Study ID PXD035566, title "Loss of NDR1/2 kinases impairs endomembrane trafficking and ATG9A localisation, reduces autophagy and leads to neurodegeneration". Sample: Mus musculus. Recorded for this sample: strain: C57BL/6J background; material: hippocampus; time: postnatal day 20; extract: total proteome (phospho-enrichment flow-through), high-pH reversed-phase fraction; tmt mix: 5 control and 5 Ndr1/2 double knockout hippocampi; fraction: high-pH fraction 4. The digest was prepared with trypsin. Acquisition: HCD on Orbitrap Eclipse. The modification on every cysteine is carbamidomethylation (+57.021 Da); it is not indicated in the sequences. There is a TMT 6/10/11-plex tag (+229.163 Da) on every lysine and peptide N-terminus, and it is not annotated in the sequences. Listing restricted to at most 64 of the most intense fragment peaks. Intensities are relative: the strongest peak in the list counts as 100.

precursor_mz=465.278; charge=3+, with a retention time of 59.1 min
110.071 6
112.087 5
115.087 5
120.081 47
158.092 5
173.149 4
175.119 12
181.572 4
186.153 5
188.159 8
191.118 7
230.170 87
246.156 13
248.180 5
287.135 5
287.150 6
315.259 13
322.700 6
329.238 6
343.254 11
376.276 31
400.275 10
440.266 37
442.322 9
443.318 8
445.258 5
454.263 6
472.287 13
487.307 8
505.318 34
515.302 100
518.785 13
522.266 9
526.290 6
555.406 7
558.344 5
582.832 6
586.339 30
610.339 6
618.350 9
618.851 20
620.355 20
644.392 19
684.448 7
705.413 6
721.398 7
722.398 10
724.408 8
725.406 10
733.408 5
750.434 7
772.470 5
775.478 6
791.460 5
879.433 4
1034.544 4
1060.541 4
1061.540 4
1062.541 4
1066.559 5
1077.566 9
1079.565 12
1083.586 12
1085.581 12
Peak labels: 376.276 [y1 +K], 505.318 [y2 +E], 440.266 [y5++ +AFR], 526.290 [y7++ +GD], 343.254 [b1 +I], 400.275 [b2 +G], 515.302 [b3 +D], 586.339 [b4 +A], 733.408 [b5 +F], 445.258 [b6++ +R], 644.392 [y3-NH3], 322.700 [y3-NH3++], 791.460 [y4-NH3], 1034.544 [y7-NH3], 315.259 [a1], 487.307 [a3], 558.344 [a4], 705.413 [a5], 112.087 [imm R-NH3], 120.081 [imm F], 230.170 [tag ion]
Candidate peptides:
* IGDAFREK	secure
PTMs: only the fixed ones
Precursor neutral mass: 1392.812 Da